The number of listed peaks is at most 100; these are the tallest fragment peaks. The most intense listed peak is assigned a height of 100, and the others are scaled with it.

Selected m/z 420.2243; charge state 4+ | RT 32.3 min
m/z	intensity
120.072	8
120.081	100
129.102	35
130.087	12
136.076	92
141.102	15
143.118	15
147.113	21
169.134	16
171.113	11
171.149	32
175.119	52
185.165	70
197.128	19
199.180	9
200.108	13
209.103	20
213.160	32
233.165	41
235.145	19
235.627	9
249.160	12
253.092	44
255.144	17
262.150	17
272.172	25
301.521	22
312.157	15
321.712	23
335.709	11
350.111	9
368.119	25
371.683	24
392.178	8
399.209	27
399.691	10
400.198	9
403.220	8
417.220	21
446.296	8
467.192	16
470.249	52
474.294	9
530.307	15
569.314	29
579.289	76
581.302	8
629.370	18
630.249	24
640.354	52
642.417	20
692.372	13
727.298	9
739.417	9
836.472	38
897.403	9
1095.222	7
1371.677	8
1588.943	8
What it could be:
- VLYVDHDPVAVAHSR	99%
Modified residues: none; Mass error: +2.8 ppm; Backbone bonds with an ion: 9 of 14; Source protein: SAM-dependent methyltransferase (OGH68_33730, A0ABY6IJR4); Position in protein: 101-115; Measured neutral mass: 1676.868 Da
Fragment matches: imm(Y) = 136.076, y1+ = 175.119, a2+ = 185.165, y3++ = 200.108, b2+ = 213.160, y4++ = 235.627, y2+ = 262.150, internal DPV = 312.157, internal DHD = 368.119, y3+ = 399.209, y4+ = 470.249, y5+ = 569.314, y6+ = 640.354, y7+ = 739.417, y8+ = 836.472

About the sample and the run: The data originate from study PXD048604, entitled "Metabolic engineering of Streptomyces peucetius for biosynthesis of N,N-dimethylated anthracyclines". This one is from Streptomyces peucetius subsp. caesius. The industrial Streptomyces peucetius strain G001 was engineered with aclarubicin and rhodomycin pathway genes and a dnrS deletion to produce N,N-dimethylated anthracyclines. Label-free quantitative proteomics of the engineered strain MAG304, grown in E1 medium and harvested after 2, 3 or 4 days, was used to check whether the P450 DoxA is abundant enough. Protein digestion was performed with trypsin. The measurements used Q Exactive HF as the mass spectrometer and HCD for fragmentation.